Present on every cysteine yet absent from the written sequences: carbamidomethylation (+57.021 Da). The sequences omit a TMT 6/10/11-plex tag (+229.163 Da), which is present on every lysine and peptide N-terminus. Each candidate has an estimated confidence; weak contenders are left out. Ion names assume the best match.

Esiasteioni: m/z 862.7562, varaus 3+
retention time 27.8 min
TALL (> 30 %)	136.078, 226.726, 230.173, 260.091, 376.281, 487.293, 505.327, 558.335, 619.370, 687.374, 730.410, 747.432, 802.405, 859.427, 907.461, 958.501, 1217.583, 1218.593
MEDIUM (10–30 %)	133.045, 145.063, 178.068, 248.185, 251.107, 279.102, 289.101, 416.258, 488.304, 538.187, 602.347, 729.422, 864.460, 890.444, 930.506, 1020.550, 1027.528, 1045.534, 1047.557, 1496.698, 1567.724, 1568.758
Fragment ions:
376.281: y1
505.327: y2
619.370: y3
747.432: y4
907.461: y5
1020.550: y6
416.258: b1
487.293: b2
558.335: b3
687.374: b4
802.405: b5
859.427: b6
958.501: b7
1045.534: b8
1217.583: b10
488.304: y2-NH3
602.347: y3-NH3
729.422: y4-H2O
730.410: y4-NH3
890.444: y5-NH3
1027.528: b8-H2O
930.506: a7
145.063: internal SG
251.107: internal DY-CO
260.091: internal SGD
279.102: internal DY
289.101: internal CQ
133.045: Imm-C(cam)
136.078: Imm-Y
230.173: whole tag
1218.593: b10 isotope
Candidates, best first:
- WAAEN(deam)GVSGDYDALCQNEK: 99%
Elemental formula: C105[13C]8H170N26[15N]2O39S
Precursor error: +13.8 ppm
Intensity explained: 86%
Bonds covered: 15 of 18
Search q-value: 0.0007
Neutral mass: 2585.247 Da

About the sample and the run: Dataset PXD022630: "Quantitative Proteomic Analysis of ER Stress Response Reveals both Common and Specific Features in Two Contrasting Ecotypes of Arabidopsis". Organism: Arabidopsis thaliana. Recorded for this sample: material: whole seedlings. Protein cleavage by trypsin. MS/MS on Q Exactive, fragmentation by HCD.